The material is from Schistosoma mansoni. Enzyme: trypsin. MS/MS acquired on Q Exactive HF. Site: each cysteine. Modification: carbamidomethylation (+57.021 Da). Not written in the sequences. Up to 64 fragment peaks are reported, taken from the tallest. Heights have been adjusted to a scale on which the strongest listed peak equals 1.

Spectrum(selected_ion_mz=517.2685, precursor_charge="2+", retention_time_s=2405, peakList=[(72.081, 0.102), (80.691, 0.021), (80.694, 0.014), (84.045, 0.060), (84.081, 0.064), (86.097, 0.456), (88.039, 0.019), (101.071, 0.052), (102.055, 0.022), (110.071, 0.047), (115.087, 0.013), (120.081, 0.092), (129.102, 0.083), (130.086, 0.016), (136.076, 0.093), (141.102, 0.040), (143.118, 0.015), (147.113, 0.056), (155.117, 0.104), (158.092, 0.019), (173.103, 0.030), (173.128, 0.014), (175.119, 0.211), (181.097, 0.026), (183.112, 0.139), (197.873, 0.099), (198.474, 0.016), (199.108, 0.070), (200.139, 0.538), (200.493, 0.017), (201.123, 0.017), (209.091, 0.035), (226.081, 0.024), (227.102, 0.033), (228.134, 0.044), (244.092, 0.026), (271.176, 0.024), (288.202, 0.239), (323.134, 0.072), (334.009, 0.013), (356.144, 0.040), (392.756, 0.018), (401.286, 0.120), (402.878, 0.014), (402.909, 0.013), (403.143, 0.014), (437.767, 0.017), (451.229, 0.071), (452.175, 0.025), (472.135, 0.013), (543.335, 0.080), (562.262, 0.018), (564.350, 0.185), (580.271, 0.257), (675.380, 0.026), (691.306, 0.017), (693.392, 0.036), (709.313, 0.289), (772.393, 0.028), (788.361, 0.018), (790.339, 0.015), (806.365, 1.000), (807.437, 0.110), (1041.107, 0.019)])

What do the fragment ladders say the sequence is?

Precursor m/z = 517.2685, charge = 2+, neutral mass = 1032.522 Da.

y series (read from the C-terminus; start 19.018, water plus a proton):
y1 175.119: +156.101 = R
y2 288.202: +113.083 = L/I
y3 401.286: +113.084 = L/I
y4 564.350: +163.064 = Y
y5 693.392: +129.042 = E
y6 807.437: +114.045 = N
What remains between the final y ion and the whole peptide (MH+)? 226.09 = maybe E + P; order not shown

These steps get as far as [gap 226.09]NEYLLR, leaving the gaps open. L = Leu or Ile.

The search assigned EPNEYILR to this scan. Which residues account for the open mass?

- EP: calculated 226.095, observed 226.09
Calculated mass 1032.524 Da; observed 1032.522 Da.

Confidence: near certain, 99%
Annotation:
ion	m/z
immonium L/I	86.097
y2	288.202
y1	175.119
y4	564.350
y3	401.286
y6	807.437
immonium Y	136.076
b3-H2O	323.134
a2	199.108
immonium E-H2O	84.045
y5	693.392
b2-H2O	209.091
b2	227.102
y5-H2O	675.380
b4-H2O	452.175
y2-NH3	271.176
a1	102.055
y1-NH3	158.092